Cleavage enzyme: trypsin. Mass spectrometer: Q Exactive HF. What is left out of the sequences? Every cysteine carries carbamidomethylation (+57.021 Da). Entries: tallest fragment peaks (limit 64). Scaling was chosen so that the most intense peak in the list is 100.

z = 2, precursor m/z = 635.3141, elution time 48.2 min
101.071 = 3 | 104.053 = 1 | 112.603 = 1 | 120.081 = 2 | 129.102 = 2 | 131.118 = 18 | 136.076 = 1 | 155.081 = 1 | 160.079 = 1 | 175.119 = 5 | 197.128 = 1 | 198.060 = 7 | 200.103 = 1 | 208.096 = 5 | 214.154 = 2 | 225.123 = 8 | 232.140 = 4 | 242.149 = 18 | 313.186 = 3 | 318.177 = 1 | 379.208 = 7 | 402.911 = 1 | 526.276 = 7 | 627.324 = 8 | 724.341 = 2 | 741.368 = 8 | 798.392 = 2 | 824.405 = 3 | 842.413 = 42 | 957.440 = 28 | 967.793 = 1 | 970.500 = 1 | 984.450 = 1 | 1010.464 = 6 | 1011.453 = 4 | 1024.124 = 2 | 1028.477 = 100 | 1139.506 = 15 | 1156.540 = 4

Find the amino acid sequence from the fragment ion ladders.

Precursor: m/z 635.3141; charge: 2+; neutral mass: 1268.614 Da.

y-ion ladder, read starting at the C-terminus, from H2O plus a proton (19.018):
y1 175.119: +156.101 = R
y2 232.140: +57.021 = G
y3 379.208: +147.068 = F
y4 526.276: +147.068 = F
y5 627.324: +101.048 = T
y6 741.368: +114.044 = N
y7 842.413: +101.045 = T
y8 957.440: +115.027 = D
y9 1028.477: +71.037 = A
y10 1156.540: +128.063 = Q
Final y -> MH+: 113.08 = L/I

b ions, from the N-terminus, starting at a proton (1.007):
b2 242.149: +241.142 = a gap that could be L/I + Q
b3 313.186: +71.037 = A

The peptide that matches is IQADTNTFFGR, with a calculated mass of 1268.615 Da. The masses do not tell L from I, so that choice is not read from the ladders.

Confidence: high, 99%
Fragment ions:
m/z 175.119: y1
m/z 232.140: y2
m/z 379.208: y3
m/z 526.276: y4
m/z 627.324: y5
m/z 741.368: y6
m/z 842.413: y7
m/z 957.440: y8
m/z 1028.477: y9
m/z 1156.540: y10
m/z 242.149: b2
m/z 313.186: b3
m/z 724.341: y6-NH3
m/z 824.405: y7-H2O
m/z 1010.464: y9-H2O
m/z 1011.453: y9-NH3
m/z 1139.506: y10-NH3
m/z 225.123: b2-NH3
m/z 214.154: a2
m/z 200.103: int(QA)
m/z 101.071: imm(Q)
m/z 120.081: imm(F)